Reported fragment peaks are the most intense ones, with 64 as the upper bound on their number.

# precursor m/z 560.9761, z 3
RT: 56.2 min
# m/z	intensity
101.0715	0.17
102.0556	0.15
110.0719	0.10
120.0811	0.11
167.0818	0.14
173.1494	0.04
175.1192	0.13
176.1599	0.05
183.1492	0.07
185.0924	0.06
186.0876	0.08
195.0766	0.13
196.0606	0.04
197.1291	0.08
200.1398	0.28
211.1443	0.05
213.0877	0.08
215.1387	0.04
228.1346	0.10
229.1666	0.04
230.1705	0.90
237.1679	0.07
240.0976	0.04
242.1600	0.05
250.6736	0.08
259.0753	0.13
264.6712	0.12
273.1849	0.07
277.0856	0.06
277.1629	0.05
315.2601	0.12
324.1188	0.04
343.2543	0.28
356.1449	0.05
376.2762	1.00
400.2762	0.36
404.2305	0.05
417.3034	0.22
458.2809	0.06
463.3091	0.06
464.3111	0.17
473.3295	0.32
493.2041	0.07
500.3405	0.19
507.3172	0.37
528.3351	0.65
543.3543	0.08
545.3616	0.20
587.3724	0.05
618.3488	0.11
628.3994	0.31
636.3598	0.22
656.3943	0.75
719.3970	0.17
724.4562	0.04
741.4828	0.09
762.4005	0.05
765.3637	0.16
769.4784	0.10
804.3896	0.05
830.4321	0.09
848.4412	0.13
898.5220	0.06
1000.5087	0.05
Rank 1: [TMT6plex]-IGQQIEM[Oxidation]EMK[TMT6plex] (99%)
Elemental formula: C66[13C]8H127N15[15N]2O22S2 | Precursor error: +4.3 ppm | Share of listed intensity explained: 63% | Species: Mus musculus
Ion assignments: y1 (376.2762); y2 (507.3172); y3 (636.3598); b1 (343.2543); b2 (400.2762); b3 (528.3351); b4 (656.3943); b5 (769.4784); b6 (898.5220); y3-H2O (618.3488); y4-CH4SO (719.3970); y5-CH4SO (848.4412); a1 (315.2601); a3 (500.3405); a4 (628.3994); a5 (741.4828); internal-GQ (186.0876); internal-EM[Oxidation]-H2O (259.0753); internal-EM[Oxidation] (277.0856); Q immonium (101.0715); E immonium (102.0556); whole tag (230.1705)

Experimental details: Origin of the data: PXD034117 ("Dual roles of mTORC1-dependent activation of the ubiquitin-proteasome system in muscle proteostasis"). Organism: Mus musculus. The proteins underwent trypsin digestion. The experiment used Q Exactive HF as its mass spectrometer.